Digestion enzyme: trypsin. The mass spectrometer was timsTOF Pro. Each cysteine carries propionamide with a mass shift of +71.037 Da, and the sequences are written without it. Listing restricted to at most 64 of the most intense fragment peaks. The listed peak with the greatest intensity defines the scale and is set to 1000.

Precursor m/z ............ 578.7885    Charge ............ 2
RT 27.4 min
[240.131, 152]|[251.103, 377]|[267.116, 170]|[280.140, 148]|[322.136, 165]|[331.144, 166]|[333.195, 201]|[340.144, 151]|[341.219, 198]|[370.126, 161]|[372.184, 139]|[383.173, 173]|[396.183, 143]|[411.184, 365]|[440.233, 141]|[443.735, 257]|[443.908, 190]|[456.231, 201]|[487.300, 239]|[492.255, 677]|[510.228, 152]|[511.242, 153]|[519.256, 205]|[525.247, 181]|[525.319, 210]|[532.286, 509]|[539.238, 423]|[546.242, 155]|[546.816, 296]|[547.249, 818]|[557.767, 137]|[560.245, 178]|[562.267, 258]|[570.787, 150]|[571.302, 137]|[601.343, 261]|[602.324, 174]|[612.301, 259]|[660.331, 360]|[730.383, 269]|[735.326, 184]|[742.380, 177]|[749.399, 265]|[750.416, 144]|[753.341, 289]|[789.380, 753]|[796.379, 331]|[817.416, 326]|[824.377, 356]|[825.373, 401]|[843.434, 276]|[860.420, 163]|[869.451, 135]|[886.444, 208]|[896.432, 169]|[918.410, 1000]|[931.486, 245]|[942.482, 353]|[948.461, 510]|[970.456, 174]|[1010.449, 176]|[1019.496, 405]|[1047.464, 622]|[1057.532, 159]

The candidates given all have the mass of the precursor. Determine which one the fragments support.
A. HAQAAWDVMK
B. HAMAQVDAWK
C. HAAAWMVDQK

Answer: B
Ion types: b and y; matched: 4 for A, 11 for B and 4 for C.

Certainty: near certain, 99%
Fragment ions: 322.136 [b3-H2O] | 331.144 [MAQ internal] | 333.195 [y2] | 340.144 [b3] | 411.184 [b4] | 511.242 [a5] | 519.256 [y4] | 539.238 [b5] | 735.326 [b7-H2O] | 753.341 [b7] | 796.379 [a8] | 817.416 [y7] | 824.377 [b8] | 948.461 [y8] | 1010.449 [b9] | 1019.496 [y9]